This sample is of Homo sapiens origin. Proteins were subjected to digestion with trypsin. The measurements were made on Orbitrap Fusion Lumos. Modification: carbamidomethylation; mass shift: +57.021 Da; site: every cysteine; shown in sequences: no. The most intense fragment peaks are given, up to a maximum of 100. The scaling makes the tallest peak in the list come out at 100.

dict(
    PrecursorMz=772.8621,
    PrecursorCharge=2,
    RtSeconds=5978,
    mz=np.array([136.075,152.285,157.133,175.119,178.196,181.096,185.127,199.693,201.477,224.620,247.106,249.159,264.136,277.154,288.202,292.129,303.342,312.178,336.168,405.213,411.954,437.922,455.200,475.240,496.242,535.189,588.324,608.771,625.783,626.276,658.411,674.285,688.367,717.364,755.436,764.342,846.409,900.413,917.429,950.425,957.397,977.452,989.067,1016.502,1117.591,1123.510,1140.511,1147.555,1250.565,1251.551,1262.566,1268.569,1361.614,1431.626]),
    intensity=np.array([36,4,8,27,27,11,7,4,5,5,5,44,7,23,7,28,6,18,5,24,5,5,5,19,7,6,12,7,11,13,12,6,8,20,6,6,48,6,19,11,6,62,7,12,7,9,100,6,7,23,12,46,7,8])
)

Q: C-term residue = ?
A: R = arginine.

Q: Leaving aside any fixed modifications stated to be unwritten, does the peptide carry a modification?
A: Nope.

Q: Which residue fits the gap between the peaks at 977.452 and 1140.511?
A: The match is tyrosine (Y): gap 163.059, residue mass 163.063.

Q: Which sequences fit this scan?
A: IYQYMEEIYHR
P(correct): 99%

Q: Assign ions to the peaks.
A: y8 1140.511 | y7 977.452 | y6 846.409 | y9 1268.569 | a2 249.159 | Imm-Y 136.075 | int(YQ) 292.129 | y1 175.119 | b3 405.213 | b2 277.154 | y9-NH3 1251.551 | y5 717.364 | y3 475.240 | y2 312.178 | y9-NH3²⁺ 626.276 | y4 588.324 | y9-H2O²⁺ 625.783 | y10 1431.626 | y9-H2O 1250.565 | int(YQ-CO) 264.136 | b7 957.397 | parent-NH3²⁺ 764.342

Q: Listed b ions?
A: b2, b3 and b7.

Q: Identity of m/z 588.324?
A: The peak at m/z 588.324 belongs to y4, i.e. the last 4 residues (IYHR), charge 1+.

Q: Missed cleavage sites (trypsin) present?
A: It has none.